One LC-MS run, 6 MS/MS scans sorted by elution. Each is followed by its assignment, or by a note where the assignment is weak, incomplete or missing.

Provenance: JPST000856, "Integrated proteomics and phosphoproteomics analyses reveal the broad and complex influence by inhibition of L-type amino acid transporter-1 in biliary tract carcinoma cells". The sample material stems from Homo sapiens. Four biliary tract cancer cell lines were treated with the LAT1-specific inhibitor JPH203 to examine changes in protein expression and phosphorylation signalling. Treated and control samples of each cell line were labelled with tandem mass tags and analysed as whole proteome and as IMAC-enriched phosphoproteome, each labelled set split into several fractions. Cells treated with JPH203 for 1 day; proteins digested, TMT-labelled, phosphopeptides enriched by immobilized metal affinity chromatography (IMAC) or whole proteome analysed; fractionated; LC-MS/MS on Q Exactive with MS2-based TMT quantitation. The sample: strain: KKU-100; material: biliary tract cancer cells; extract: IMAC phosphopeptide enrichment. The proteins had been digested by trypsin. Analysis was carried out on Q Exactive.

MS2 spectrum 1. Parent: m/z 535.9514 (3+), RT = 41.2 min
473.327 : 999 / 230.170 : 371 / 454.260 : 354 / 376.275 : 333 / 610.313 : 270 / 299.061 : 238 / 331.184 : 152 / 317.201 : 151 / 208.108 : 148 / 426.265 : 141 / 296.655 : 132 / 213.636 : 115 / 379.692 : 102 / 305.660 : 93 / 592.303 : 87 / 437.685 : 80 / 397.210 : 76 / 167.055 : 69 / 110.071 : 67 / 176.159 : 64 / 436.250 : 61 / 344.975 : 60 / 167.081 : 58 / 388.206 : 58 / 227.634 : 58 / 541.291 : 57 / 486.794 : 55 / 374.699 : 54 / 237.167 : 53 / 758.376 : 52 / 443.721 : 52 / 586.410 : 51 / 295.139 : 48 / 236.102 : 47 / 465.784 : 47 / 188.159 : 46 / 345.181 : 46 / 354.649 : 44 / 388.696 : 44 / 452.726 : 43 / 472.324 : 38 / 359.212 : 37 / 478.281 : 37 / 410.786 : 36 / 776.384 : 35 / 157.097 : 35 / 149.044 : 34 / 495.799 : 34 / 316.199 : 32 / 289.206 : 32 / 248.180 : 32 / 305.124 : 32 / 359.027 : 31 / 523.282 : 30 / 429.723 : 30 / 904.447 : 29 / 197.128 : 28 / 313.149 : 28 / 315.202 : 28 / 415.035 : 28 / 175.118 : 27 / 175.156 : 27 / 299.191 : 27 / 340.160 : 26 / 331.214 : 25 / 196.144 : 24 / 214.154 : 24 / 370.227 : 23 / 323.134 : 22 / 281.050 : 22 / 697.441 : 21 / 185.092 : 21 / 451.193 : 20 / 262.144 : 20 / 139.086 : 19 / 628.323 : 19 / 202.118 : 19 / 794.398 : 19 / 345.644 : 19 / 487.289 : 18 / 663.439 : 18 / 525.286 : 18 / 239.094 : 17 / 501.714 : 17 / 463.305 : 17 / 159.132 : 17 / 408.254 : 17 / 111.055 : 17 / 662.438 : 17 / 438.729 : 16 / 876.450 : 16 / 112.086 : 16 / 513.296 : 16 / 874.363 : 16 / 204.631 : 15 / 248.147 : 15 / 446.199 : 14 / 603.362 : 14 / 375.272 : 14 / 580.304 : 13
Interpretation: (+229.16)-SHSS(+79.97)PSQIPK(+229.16) (confidence 0.95)
Calculated monoisotopic mass: 1604.8329 Da
Explained intensity: 55%
Bond coverage: 7 of 9
Protein's organism: Homo sapiens
Explained peaks:
  110.071 immonium H
  157.097 internal-PS-CO
  167.081 internal-PS-H2O
  185.092 internal-PS
  227.634 b2²⁺
  230.170 intact tag
  237.167 y2²⁺
  262.144 b3-H2O²⁺
  289.206 a1
  295.139 internal-PSQ-H2O
  305.660 b4-H3PO4²⁺
  313.149 internal-PSQ
  317.201 b1
  345.644 b4-H2O²⁺
  354.649 b4²⁺
  376.275 y1
  426.265 a2
  436.250 b2-H2O
  437.685 b6-H2O²⁺
  454.260 b2
  473.327 y2
  501.714 b7-H2O²⁺
  513.296 a3
  523.282 b3-H2O
  541.291 b3
  586.410 y3
  610.313 b4-H3PO4
  697.441 y4-NH3
  794.398 b6-H3PO4
  874.363 b6-H2O

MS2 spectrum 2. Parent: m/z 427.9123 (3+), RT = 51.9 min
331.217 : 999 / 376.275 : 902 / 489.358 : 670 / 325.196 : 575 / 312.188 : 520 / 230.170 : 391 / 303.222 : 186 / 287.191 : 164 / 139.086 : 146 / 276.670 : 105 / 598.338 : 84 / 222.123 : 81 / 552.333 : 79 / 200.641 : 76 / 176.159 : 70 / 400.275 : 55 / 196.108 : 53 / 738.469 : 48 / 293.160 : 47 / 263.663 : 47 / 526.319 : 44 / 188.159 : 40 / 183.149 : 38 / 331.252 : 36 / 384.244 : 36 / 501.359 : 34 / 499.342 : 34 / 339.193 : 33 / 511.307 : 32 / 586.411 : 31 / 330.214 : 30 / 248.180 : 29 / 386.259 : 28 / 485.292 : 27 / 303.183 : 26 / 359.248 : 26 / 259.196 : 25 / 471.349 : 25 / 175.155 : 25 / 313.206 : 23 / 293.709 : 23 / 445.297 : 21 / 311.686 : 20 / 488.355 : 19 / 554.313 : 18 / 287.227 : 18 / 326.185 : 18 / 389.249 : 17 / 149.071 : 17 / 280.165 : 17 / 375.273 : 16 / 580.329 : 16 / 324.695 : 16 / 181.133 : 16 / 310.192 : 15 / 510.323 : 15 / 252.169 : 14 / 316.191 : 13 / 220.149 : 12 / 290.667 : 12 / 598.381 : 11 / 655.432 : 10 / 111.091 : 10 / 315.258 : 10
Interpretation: (+229.16)-TPTS(+79.97)PLK(+229.16) (confidence 0.60); (+229.16)-TPT(+79.97)SPIK(+229.16) (confidence 0.25); (+229.16)-TPT(+79.97)SPLK(+229.16) (confidence 0.15)
Explained peaks (top candidate):
  230.170 intact tag
  293.709 y3²⁺
  303.222 a1
  331.217 b1
  359.248 y1-NH3
  376.275 y1
  400.275 a2
  471.349 y2-H2O
  489.358 y2
  511.307 b3-H2O
  586.411 y3
  598.338 b4-H3PO4
  655.432 y4-H3PO4

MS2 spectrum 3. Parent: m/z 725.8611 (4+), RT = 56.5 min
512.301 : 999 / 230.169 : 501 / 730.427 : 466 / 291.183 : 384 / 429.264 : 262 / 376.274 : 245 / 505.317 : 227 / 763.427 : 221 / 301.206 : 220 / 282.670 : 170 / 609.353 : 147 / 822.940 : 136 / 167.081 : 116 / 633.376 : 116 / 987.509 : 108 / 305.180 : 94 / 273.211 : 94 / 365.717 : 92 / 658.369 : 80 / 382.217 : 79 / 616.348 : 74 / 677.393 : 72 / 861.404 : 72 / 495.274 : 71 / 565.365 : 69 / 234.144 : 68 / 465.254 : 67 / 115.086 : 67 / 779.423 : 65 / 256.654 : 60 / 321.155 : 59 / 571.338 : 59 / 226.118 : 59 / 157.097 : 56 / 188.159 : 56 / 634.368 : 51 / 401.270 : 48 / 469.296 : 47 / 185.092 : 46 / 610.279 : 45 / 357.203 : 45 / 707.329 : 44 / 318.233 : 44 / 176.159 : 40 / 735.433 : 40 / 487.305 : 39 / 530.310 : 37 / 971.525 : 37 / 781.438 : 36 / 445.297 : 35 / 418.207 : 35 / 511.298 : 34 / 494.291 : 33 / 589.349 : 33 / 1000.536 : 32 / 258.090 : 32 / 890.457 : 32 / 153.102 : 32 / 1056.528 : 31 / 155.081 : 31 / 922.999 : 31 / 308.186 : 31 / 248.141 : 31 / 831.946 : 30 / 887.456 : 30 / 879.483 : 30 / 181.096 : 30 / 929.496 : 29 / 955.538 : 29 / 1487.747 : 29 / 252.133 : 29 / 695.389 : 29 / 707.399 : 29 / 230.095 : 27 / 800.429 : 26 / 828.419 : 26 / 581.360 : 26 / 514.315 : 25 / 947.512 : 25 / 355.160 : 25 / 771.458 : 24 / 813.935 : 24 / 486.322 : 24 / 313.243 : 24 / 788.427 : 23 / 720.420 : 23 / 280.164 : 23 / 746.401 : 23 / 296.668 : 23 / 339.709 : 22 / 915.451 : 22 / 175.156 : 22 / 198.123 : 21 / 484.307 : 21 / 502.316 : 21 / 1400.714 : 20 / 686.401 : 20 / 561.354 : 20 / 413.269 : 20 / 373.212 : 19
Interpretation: (+229.16)-AQT(+79.97)PPGPSLSGSK(+229.16)S(+79.97)PC(+57.02)PQEK(+229.16) (confidence 0.95)
Calculated monoisotopic mass: 2899.4161 Da
Explained intensity: 66%
Bond coverage: 12 of 19
Protein's organism: Homo sapiens
Explained peaks:
  155.081 internal-PG
  157.097 internal-PS-CO
  167.081 internal-PS-H2O
  185.092 internal-PS
  198.123 internal-PQ-CO
  226.118 internal-PQ
  230.095 internal-PC(+57.02)-CO
  230.169 intact tag
  252.133 internal-PPG
  258.090 internal-PC(+57.02)
  273.211 a1
  301.206 b1
  308.186 y3-H2O²⁺
  355.160 internal-PQE
  357.203 y4-NH3²⁺
  365.717 y4²⁺
  376.274 y1
  401.270 a2
  429.264 b2
  445.297 internal-SK(+229.16)
  484.307 internal-GSK(+229.16)-H2O
  487.305 y2-H2O
  502.316 internal-GSK(+229.16)
  505.317 y2
  512.301 b3-H3PO4
  589.349 internal-SGSK(+229.16)
  609.353 b4-H3PO4
  610.279 b3
  616.348 y3-NH3
  633.376 y3
  707.329 b4
  707.399 y8-H3PO4²⁺
  730.427 y4
  763.427 b6-H3PO4
  779.423 y10-H3PO4²⁺
  822.940 y11-H3PO4²⁺
  828.419 y10²⁺
  861.404 b6
  879.483 y12-H3PO4²⁺
  890.457 y5
  922.999 y13-H3PO4²⁺
  947.512 b8-H3PO4
  971.525 y14-H3PO4²⁺
  987.509 y6
  1056.528 y7-H3PO4

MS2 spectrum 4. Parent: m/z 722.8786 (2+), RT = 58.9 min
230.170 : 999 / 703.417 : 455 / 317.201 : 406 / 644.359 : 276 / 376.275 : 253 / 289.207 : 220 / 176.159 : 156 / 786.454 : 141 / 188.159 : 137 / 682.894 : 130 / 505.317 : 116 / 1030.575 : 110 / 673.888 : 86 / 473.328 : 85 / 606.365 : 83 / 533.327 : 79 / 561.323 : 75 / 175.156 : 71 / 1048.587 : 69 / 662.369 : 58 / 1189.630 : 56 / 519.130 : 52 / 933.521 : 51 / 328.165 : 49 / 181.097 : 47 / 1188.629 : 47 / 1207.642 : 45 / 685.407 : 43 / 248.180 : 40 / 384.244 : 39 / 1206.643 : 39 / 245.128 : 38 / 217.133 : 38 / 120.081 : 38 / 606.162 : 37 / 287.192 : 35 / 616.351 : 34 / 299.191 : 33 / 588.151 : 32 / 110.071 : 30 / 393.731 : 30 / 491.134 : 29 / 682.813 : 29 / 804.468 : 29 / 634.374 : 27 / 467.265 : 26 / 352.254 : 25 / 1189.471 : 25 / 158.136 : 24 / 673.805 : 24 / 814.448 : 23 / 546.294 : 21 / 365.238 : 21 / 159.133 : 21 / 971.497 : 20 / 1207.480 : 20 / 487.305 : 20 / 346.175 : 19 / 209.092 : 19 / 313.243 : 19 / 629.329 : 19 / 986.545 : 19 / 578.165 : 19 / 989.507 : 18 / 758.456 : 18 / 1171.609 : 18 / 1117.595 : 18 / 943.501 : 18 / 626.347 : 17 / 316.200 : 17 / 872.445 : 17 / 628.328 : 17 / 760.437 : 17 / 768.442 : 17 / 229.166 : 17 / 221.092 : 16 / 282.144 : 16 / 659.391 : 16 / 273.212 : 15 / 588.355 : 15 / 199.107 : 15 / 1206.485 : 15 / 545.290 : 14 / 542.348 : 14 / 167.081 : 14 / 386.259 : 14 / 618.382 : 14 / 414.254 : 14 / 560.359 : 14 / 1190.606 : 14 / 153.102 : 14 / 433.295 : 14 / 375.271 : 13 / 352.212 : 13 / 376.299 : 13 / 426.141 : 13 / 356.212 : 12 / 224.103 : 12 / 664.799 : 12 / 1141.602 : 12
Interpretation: (+229.16)-SPFT(+79.97)PTEK(+229.16) (confidence 0.99)
Calculated monoisotopic mass: 1443.7416 Da
Explained intensity: 63%
Bond coverage: 7 of 7
Protein's organism: Homo sapiens
Explained peaks:
  120.081 immonium F
  181.097 internal-PT-H2O
  199.107 internal-PT
  217.133 internal-PF-CO
  230.170 intact tag
  245.128 internal-PF
  289.207 a1
  317.201 b1
  352.212 y4²⁺
  376.275 y1
  386.259 a2
  393.731 y5-H3PO4²⁺
  414.254 b2
  426.141 internal-PFT(+79.97)
  467.265 y6-H3PO4²⁺
  487.305 y2-H2O
  505.317 y2
  533.327 a3
  561.323 b3
  588.355 y3-H2O
  606.365 y3
  644.359 b4-H3PO4
  673.888 precursor-H3PO4²⁺
  685.407 y4-H2O
  703.417 y4
  786.454 y5-H3PO4
  933.521 y6-H3PO4
  971.497 b7-H3PO4
  1030.575 y7-H3PO4

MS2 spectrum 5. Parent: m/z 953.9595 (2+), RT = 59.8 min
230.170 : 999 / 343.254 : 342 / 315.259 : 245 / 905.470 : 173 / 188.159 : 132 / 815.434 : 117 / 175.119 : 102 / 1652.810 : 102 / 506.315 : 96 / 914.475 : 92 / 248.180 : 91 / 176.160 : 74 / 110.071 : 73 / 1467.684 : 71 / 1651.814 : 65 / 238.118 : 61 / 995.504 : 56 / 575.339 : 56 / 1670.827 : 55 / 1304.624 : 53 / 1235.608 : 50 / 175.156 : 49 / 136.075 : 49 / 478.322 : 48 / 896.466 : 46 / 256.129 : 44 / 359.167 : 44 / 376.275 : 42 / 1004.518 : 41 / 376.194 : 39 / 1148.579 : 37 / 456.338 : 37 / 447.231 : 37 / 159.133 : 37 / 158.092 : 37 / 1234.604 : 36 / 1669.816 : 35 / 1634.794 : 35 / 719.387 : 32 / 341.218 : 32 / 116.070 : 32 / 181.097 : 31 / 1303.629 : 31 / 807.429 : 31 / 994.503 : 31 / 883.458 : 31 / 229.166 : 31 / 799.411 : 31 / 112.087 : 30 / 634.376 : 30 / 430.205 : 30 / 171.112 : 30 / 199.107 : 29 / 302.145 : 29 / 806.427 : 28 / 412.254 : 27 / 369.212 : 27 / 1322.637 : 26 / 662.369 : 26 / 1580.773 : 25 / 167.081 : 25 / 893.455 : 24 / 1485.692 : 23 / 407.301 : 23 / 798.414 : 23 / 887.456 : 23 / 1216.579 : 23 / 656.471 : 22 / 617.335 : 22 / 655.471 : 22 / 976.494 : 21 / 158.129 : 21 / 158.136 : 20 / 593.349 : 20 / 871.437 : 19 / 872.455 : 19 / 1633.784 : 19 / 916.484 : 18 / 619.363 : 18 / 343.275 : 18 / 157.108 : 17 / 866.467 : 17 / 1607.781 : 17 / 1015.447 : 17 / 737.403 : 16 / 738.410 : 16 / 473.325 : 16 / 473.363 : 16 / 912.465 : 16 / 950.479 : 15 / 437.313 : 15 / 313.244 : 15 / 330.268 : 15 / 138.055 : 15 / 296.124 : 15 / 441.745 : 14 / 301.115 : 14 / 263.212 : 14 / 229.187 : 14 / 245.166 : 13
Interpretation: (+229.16)-LYSSGS(+79.97)STPTGLAGGSR (confidence 0.55); (+229.16)-LYSSGSS(+79.97)TPTGLAGGSR (confidence 0.25); (+229.16)-LYS(+79.97)SGSSTPTGLAGGSR (confidence 0.05); (+229.16)-LYSS(+79.97)GSSTPTGLAGGSR (confidence 0.05)
The site of the modification is ambiguous.
Protein's organism: Homo sapiens
Explained peaks (top candidate):
  112.087 immonium R-NH3
  136.075 immonium Y
  157.108 y1-H2O
  158.092 y1-NH3
  175.119 y1
  230.170 intact tag
  238.118 internal-PTG-H2O
  256.129 internal-PTG
  302.145 y3-NH3
  315.259 a1
  343.254 b1
  359.167 y4-NH3
  369.212 internal-PTGL
  376.194 y4
  430.205 y5-NH3
  447.231 y5
  478.322 a2
  506.315 b2
  575.339 b3-H2O
  593.349 b3
  617.335 y7
  662.369 b4-H2O
  719.387 b5-H2O
  737.403 b5
  798.414 y9-NH3
  806.427 b6-H3PO4
  815.434 y9
  893.455 b7-H3PO4
  916.484 y10
  994.503 b8-H3PO4
  1303.629 y15-H3PO4

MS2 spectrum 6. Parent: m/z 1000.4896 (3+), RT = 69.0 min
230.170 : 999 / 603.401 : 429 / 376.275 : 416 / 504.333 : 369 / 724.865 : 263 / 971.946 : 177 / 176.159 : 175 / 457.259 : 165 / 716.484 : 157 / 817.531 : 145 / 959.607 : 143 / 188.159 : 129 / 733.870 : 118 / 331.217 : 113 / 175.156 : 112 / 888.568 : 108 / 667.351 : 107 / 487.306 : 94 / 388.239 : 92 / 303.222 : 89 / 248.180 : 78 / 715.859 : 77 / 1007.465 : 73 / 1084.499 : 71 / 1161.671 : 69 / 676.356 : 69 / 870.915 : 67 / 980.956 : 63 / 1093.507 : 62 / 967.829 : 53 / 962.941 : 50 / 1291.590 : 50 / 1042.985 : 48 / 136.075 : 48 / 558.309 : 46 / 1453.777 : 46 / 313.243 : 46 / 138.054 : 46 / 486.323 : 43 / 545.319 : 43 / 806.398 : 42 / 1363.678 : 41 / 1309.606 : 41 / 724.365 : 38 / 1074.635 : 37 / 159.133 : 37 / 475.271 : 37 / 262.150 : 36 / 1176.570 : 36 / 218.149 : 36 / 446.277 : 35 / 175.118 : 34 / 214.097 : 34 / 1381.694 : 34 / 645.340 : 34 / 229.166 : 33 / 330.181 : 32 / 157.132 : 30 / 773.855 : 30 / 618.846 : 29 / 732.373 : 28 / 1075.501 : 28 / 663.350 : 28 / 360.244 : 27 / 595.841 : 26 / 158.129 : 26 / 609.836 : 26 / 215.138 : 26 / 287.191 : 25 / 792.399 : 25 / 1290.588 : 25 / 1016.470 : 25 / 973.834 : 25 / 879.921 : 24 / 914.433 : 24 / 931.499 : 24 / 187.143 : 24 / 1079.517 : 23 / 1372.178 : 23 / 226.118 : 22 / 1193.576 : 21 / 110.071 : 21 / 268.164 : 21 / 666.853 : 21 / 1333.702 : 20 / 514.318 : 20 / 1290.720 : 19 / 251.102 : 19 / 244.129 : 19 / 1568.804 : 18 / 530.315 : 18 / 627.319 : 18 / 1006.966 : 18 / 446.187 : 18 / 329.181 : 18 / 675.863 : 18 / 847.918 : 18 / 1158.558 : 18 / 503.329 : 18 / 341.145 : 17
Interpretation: (+229.16)-TGSTSS(+79.97)K(+229.16)EDDYESDAATIVQK(+229.16) (confidence 0.65); (+229.16)-TGST(+79.97)SSK(+229.16)EDDYESDAATIVQK(+229.16) (confidence 0.10); (+229.16)-TGSTS(+79.97)SK(+229.16)EDDYESDAATIVQK(+229.16) (confidence 0.05)
The site of the modification is ambiguous.
Protein's organism: Homo sapiens
Explained peaks (top candidate):
  136.075 immonium Y
  187.143 internal-TI-CO
  215.138 internal-TI
  226.118 internal-AAT-H2O
  230.170 intact tag
  244.129 internal-AAT
  303.222 a1
  331.217 b1
  360.244 a2
  376.275 y1
  388.239 b2
  457.259 b3-H2O
  475.271 b3
  486.323 y2-H2O
  487.306 y2-NH3
  504.333 y2
  545.319 b7-H3PO4²⁺
  558.309 b4-H2O
  603.401 y3
  609.836 b8-H3PO4²⁺
  645.340 b5-H2O
  663.350 b5
  667.351 b9-H3PO4²⁺
  716.484 y4
  724.865 b10-H3PO4²⁺
  732.373 b6-H3PO4
  773.855 b10²⁺
  806.398 b11-H3PO4²⁺
  817.531 y5
  870.915 b12-H3PO4²⁺
  888.568 y6
  914.433 b13-H3PO4²⁺
  959.607 y7
  967.829 precursor-H3PO4³⁺
  971.946 b14-H3PO4²⁺
  1007.465 b15-H3PO4²⁺
  1042.985 b16-H3PO4²⁺
  1074.635 y8
  1093.507 b17-H3PO4²⁺
  1161.671 y9
  1290.720 y10
  1333.702 b9-H3PO4
  1453.777 y11
  1568.804 y12